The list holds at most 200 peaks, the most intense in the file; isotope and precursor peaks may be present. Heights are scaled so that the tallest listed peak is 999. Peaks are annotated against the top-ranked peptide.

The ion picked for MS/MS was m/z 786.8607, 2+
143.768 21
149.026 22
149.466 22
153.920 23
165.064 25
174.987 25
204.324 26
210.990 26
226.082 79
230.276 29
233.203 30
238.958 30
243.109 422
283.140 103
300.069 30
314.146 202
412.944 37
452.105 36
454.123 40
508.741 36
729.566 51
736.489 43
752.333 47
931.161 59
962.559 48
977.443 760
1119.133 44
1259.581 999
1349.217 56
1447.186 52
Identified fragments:
226.082,b2-NH3
243.109,b2
283.140,PGQ internal
314.146,b3
752.333,y6
977.443,y9
1259.581,y12
Peptide candidates:
#1 NQAPGQPGASQW(+31.99)GSR: 0.35
Observed mass: 1571.707 Da

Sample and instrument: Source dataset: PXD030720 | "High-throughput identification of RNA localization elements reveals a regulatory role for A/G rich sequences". The sample derives from Mus musculus. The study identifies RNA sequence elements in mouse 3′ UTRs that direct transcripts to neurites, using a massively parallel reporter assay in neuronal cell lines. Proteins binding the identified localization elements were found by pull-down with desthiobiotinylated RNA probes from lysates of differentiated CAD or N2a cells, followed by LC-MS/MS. Proteolytic enzyme: trypsin. Instrument: Q Exactive HF. The peak lists were processed by MaxQuant, which moves fragments of known charge to their 1+ m/z.